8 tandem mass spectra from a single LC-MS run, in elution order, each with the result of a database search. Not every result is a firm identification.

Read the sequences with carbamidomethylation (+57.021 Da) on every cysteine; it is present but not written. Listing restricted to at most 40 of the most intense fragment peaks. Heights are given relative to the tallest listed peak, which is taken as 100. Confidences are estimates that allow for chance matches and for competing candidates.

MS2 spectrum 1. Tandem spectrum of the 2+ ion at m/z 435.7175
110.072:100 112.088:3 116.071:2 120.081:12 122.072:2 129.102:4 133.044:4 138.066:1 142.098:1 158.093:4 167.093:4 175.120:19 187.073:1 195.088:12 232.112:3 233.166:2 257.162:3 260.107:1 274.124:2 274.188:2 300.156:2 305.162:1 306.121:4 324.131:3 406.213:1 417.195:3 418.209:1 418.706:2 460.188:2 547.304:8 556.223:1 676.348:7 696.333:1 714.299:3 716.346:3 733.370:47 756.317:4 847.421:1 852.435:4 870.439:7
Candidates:
1) HGELCVR	99%
Annotation:
110.072	immonium H
112.088	immonium R-NH3
133.044	immonium C(cam)
158.093	y1-NH3
167.093	a2
175.120	y1
187.073	GE internal
195.088	b2
232.112	CV-CO internal
257.162	y2-NH3
260.107	CV internal
274.124	LC internal
274.188	y2
300.156	GEL internal
306.121	b3-H2O
324.131	b3
417.195	y3-NH3
460.188	GELC internal
547.304	y4
676.348	y5
716.346	y6-NH3
733.370	y6

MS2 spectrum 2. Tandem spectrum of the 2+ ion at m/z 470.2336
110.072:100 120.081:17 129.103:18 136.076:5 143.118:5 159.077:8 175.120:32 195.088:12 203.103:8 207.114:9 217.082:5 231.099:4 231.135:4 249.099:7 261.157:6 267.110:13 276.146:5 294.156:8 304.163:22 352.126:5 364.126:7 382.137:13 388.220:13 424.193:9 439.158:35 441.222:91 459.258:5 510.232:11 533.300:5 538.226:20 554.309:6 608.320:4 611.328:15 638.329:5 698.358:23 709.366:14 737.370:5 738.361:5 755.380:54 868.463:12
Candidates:
1) TEASAAFSR	90%
Annotation:
120.081	immonium F
175.120	y1
203.103	a2
231.099	b2
638.329	y6
709.366	y7
Likely co-fragmented peptide: DEHGVIGSGIHER, 3+, precursor 469.23. Ions: y2 304.163, b3 382.137, b4 439.158, y3 441.222, b5 538.226, y4 554.309, y5 611.328, y6 698.358, y7 755.380, y8 868.463

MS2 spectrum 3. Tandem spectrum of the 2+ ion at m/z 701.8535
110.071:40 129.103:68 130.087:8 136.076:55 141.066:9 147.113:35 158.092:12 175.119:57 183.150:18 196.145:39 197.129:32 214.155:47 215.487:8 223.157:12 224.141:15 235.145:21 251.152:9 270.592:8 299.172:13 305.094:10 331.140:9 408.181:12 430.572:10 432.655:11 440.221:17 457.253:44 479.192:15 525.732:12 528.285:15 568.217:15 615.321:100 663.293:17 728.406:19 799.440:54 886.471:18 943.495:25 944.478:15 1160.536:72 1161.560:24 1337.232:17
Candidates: no confident match

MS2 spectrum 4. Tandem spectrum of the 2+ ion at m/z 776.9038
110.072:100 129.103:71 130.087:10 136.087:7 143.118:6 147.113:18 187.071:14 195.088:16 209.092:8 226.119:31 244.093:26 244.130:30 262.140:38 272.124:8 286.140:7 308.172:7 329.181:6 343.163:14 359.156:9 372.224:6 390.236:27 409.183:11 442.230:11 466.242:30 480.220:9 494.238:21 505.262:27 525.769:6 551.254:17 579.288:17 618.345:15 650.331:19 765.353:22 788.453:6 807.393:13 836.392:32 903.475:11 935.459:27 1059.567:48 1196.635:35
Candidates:
1) ADGLHGVDAVIDKDK	99%
Annotation:
110.072	immonium H
129.103	y1-H2O
130.087	y1-NH3
147.113	y1
187.071	b2
195.088	HG internal
244.093	b3
244.130	y2-H2O
262.140	y2
272.124	GVD internal
286.140	DGL internal
308.172	GLH internal
343.163	GVDA internal
359.156	DKD internal
372.224	y3-H2O
390.236	y3
409.183	HGVD internal
466.242	a5
494.238	b5
505.262	y4
551.254	b6
618.345	y5
650.331	b7
765.353	b8
788.453	y7
836.392	b9
903.475	y8
935.459	b10
1059.567	y10
1196.635	y11

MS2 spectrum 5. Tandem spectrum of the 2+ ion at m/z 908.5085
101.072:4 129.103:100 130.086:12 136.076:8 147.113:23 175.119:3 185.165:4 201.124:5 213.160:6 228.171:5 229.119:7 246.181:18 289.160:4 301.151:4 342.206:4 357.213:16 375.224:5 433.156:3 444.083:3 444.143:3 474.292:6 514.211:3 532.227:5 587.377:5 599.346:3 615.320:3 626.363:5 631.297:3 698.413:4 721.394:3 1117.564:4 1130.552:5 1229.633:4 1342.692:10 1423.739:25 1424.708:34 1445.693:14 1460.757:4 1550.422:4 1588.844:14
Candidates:
1) VKKGDAVDTDTVLVEVK	99%
Annotation:
129.103	y1-H2O
130.086	y1-NH3
147.113	y1
228.171	b2
246.181	y2
301.151	KGD internal
357.213	y3-H2O
375.224	y3
433.156	DTDT internal
474.292	y4
587.377	y5
599.346	b6
615.320	b12++
698.413	b7
721.394	b14++
1130.552	b11
1229.633	b12
1460.757	y14
1588.844	y15

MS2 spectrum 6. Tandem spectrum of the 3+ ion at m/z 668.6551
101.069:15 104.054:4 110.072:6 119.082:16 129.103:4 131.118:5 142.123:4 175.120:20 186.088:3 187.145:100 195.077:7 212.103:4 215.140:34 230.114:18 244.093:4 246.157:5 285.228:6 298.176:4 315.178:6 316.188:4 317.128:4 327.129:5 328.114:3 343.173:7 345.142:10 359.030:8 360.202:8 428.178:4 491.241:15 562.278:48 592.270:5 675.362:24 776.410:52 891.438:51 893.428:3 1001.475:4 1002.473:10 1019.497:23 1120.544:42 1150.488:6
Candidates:
1) LQGVATHFAVADSDSQSDR	60%
Annotation:
110.072	immonium H
175.120	y1
345.142	y6-H2O++
592.270	y5
1002.473	precursor++
1150.488	y11
Likely co-fragmented peptide: TLTQDTIAMNAR, 2+, precursor 667.84. Ions: b2 215.140, y2 246.157, b3 316.188, y3 360.202, y4 491.241, y5 562.278, y6 675.362, y7 776.410, y8 891.438, y9 1019.497, y10 1120.544

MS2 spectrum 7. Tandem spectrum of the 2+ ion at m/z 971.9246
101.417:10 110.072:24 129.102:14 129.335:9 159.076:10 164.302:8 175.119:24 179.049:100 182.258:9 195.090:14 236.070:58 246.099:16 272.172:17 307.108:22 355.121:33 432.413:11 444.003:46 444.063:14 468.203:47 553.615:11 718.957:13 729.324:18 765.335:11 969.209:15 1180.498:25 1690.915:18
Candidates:
1) HGCLPEAETGAGLNTGAAGC	90%
Annotation:
110.072	immonium H
159.076	TG internal
179.049	y1
195.090	b2
236.070	y2
307.108	y3
355.121	b3
468.203	b4
765.335	b7
1180.498	b12

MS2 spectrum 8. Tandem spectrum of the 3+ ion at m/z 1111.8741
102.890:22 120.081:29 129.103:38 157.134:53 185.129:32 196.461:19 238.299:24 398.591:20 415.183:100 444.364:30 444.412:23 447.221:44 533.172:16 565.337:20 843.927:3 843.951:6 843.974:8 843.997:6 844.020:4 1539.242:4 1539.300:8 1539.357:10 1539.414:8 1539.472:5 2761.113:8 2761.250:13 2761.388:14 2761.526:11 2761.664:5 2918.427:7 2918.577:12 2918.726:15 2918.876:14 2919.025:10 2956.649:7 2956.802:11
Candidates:
1) AIDDIFFSDEGAKLWCLGVEGVTYTVENGK	60%
Annotation:
120.081	immonium F
129.103	y1-H2O
157.134	a2
185.129	b2
415.183	b4
447.221	y4

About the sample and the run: Conditions of this sample: material: cell pellet. Digestion protease: trypsin. The instrument was Q Exactive.